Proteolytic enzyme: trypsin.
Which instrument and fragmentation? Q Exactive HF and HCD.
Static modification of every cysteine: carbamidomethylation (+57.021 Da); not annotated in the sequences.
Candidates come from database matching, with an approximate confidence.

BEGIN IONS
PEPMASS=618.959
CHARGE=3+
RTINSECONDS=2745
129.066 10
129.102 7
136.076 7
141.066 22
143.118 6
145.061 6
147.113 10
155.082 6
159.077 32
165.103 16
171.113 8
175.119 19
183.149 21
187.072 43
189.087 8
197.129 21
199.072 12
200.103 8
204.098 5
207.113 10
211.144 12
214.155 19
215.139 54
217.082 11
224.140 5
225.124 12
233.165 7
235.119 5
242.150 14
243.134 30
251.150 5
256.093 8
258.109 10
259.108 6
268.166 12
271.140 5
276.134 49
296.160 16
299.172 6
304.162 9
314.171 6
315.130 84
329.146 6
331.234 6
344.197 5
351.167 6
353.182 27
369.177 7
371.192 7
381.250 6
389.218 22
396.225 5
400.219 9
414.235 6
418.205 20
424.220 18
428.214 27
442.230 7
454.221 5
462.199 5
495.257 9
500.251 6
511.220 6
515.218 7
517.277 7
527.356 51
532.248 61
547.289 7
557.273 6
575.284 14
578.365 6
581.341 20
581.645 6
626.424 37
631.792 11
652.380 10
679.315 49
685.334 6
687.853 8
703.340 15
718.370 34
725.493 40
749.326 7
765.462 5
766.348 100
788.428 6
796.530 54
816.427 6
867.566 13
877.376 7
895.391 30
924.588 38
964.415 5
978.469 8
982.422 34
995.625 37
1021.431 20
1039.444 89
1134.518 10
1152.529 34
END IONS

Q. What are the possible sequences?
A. GEQIFQIGSESFNNER
Est. probability: 99%

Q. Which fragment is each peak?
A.
175.119	y1
304.162	y2
418.205	y3
532.248	y4
679.315	y5
766.348	y6
895.391	y7
982.422	y8
1039.444	y9
1152.529	y10
187.072	b2
315.130	b3
428.214	b4
575.284	b5
703.340	b6
816.427	b7
515.218	y4-NH3
749.326	y6-NH3
877.376	y7-H2O
964.415	y8-H2O
1021.431	y9-H2O
511.220	y9-H2O 2+
1134.518	y10-H2O
631.792	y11-H2O 2+
557.273	b5-H2O
685.334	b6-H2O
159.077	a2
400.219	a4
547.289	a5
788.428	a7
143.118	int IG-CO
145.061	int GS
171.113	int IG
189.087	int SE-CO
199.072	int SE-H2O
214.155	int QI-CO
217.082	int SE
242.150	int QI
258.109	int EQ
276.134	int FQ
299.172	int QIG
353.182	int EQI-H2O
371.192	int EQI
389.218	int QIF
517.277	int QIFQ